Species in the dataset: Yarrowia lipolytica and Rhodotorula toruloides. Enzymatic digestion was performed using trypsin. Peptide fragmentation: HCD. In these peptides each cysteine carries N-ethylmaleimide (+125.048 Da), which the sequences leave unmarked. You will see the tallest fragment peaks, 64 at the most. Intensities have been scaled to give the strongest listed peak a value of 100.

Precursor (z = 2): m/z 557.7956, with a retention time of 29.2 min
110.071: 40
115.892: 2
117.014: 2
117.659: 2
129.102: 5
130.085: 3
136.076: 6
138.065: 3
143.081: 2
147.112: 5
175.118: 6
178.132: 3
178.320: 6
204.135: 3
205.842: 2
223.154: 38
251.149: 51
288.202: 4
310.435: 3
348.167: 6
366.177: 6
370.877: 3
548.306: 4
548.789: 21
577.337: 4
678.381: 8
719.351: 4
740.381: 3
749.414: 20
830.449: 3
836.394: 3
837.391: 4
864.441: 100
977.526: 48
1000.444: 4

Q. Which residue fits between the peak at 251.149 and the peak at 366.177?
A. Gap: 115.028 | Match: aspartate (D) | Residue mass: 115.027

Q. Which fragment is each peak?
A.
m/z 175.118: y1
m/z 577.337: y5
m/z 678.381: y6
m/z 749.414: y7
m/z 864.441: y8
m/z 977.526: y9
m/z 251.149: b2
m/z 366.177: b3
m/z 348.167: b3-18
m/z 223.154: a2
m/z 548.789: prec-18(2+)
m/z 110.071: immonium H

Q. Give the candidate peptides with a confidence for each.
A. HLDATTTLSR
Assignment confidence: 0.99